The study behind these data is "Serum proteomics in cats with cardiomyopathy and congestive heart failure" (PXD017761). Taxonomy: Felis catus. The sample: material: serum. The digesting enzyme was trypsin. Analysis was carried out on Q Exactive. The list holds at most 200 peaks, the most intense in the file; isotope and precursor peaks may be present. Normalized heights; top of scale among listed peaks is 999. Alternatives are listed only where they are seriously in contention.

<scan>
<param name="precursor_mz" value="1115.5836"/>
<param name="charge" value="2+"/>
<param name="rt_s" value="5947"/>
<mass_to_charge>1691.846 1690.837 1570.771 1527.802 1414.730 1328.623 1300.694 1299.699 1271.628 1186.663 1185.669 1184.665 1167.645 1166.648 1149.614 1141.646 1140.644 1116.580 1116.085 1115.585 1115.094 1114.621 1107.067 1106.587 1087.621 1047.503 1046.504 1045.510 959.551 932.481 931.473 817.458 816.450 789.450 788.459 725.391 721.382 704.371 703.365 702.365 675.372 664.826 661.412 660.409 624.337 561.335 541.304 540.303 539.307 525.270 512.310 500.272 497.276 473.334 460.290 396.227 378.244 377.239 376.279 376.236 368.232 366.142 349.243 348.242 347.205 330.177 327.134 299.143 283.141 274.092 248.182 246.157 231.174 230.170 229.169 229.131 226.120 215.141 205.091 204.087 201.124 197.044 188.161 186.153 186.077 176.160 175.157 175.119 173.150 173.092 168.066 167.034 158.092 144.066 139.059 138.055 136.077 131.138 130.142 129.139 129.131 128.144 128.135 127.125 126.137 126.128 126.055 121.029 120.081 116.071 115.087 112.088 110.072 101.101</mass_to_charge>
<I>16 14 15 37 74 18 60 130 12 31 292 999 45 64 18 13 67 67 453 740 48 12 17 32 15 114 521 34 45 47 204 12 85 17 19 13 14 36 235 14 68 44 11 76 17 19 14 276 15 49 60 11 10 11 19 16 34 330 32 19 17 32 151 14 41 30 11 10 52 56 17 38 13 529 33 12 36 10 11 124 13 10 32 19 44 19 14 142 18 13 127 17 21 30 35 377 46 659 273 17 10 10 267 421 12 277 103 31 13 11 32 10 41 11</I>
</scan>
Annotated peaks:
112.088: immonium R-NH3
120.081: immonium F
126.128: tag reporter
127.125: tag reporter
128.135: tag reporter
129.131: tag reporter
129.139: tag reporter
130.142: tag reporter
131.138: tag reporter
136.077: immonium Y
158.092: y1-NH3
173.092: internal TA
175.119: y1
201.124: internal VT
215.141: internal TI
226.120: internal PQ
229.131: y2-NH3
230.170: tag ion
231.174: tag ion isotope
246.157: y2
283.141: internal PQG
327.134: internal YY
330.177: y3-NH3
347.205: y3
349.243: a1
377.239: b1
378.244: b1 isotope
396.227: internal PQGL
460.290: y4
512.310: a2
525.270: internal PQGLE
540.303: b2
541.304: b2 isotope
561.335: y5
624.337: internal PQGLEV
660.409: y6
661.412: y6 isotope
675.372: a3
703.365: b3
704.371: b3 isotope
788.459: a4
789.450: y7
816.450: b4
817.458: b4 isotope
931.473: b5
932.481: b5 isotope
959.551: y9
1046.504: b6
1047.503: b6 isotope
1087.621: y10
1106.587: precursor-H2O++
1107.067: precursor-NH3++
1115.585: precursor++
1116.085: precursor++ isotope
1116.580: precursor++ 2nd isotope
1166.648: y11-H2O
1167.645: y11-H2O isotope
1184.665: y11
1185.669: y11 isotope
1186.663: y11 2nd isotope
1271.628: b8
1299.699: y12
1300.694: y12 isotope
1328.623: b9
1414.730: y13
1527.802: y14
1570.771: b11
1690.837: y15
1691.846: y15 isotope
Proposed peptides:
- [TMT6plex]-FYYIDDPQGLEVTITAR, 99%
Mods: a TMT 6/10/11-plex tag on the N-terminus | Formula: C100[13C]4H157N22[15N]O31 | Calculated monoisotopic mass: 2229.1520 Da | Intensity explained: 84%